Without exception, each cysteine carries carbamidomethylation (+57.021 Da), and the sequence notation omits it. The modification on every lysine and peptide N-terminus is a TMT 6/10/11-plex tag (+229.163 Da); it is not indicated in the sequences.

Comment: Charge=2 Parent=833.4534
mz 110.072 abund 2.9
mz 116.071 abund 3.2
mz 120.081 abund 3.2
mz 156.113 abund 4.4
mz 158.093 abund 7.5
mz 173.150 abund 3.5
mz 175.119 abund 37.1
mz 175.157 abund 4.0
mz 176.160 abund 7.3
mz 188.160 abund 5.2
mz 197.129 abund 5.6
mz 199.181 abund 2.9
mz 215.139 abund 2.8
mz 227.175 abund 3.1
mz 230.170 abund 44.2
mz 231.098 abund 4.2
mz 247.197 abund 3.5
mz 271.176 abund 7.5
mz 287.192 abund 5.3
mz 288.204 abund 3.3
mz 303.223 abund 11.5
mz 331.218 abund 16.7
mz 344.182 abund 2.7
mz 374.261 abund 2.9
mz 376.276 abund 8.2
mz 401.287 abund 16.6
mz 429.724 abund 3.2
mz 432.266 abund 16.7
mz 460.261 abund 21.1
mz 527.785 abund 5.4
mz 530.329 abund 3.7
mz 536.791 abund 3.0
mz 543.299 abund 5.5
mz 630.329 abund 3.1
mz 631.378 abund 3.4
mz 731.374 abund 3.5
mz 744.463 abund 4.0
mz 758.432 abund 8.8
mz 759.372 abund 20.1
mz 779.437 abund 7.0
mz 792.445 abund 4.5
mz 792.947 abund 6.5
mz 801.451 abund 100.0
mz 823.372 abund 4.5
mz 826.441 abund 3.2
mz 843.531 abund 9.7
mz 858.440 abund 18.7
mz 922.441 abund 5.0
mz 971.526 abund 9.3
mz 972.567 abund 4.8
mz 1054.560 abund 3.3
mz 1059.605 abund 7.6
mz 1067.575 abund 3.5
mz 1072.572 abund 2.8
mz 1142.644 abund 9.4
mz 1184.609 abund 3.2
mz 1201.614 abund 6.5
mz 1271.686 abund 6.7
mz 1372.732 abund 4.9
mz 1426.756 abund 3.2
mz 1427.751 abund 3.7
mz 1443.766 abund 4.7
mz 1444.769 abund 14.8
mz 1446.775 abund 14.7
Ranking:
1. TEM[Oxidation]SEVLTEILR	0.99
Theoretical neutral mass: 1664.8858 Da; Precursor error: +3.9 ppm; Explained intensity: 70%; Bond coverage: 11 of 11; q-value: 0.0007; Protein match: Mitochondrial import inner membrane translocase subunit TIM44 (Timm44, O35857); Taxon: Mus musculus; Measured neutral mass: 1664.892 Da; Stretches of unproven order: none
Peaks accounted for: y1 175.12, y2 288.20, y3 401.29, y4 530.33, y5 631.38, y6 744.46, y7 843.53, y8 972.57, y9 1059.61, b1 331.22, b2 460.26, b5 823.37, b6 922.44, y1-NH3 158.09, y2-NH3 271.18, y10-CH4SO 1142.64, y11-CH4SO 1271.69, b3-CH4SO 543.30, b4-CH4SO 630.33, b5-CH4SO 759.37, b6-CH4SO 858.44, b7-CH4SO 971.53, b8-CH4SO 1072.57, b9-CH4SO 1201.61, a1 303.22, a2 432.27, prec-CH4SO++ 801.45, int(LTE) 344.18, cleaved tag 230.17

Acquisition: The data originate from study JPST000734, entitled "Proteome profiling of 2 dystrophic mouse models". Organism of origin: Mus musculus. Recorded for this sample: strain: C57BL/6 background; material: tibialis anterior muscle; health: mixed: healthy and Duchenne muscular dystrophy models; time: 16 weeks of age; multiplexed genotypes: wild type, mdx, mdx52 (3 mice each); fraction: IEF fraction 29. The sample was digested using trypsin. Spectra from Q Exactive, fragmentation method HCD.